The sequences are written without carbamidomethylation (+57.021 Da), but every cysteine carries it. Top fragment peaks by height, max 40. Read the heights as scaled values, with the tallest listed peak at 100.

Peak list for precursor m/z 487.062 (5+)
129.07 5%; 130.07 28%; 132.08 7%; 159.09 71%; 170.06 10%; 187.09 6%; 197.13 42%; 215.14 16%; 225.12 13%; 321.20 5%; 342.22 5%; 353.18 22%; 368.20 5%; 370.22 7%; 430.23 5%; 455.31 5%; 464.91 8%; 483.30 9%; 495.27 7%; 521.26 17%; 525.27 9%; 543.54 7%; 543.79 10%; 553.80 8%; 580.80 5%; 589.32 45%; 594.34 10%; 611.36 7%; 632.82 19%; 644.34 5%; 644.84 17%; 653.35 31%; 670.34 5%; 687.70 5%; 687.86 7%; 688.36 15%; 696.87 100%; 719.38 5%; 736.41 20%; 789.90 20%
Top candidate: ELQLRNVWSQAERELFREK
ID confidence: 90%
Other candidates: none in contention
Modified residues: none
Molecular formula: C107H171N33O32
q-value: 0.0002
Organism: Trichoplusia ni
Neutral mass: 2430.274 Da
Peak identities: [(696.87, "y11^2+"), (159.09, "immonium W"), (589.32, "y9^2+"), (653.35, "y10^2+"), (353.18, "b3-H2O"), (736.41, "b6-H2O"), (789.90, "y12^2+"), (644.84, "y10-NH3^2+"), (215.14, "a2"), (688.36, "y11-NH3^2+"), (225.12, "b2-H2O"), (483.30, "int. LRNV"), (464.91, "y11^3+"), (553.80, "y8^2+"), (370.22, "int. RNV"), (687.86, "y11-H2O^2+"), (580.80, "y9-NH3^2+"), (644.34, "y10-H2O^2+"), (687.70, "y16^3+"), (719.38, "b17^3+")]

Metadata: This sample is of Trichoplusia ni origin. The sample: strain: High Five cells; material: purified recombinant human UBR4/KCMF1/CALM1 complex with copurified insect proteins; extract: HisTrap affinity and size-exclusion purification. The peptides come from proteins digested with trypsin. Acquired on Orbitrap Exploris 480 with HCD.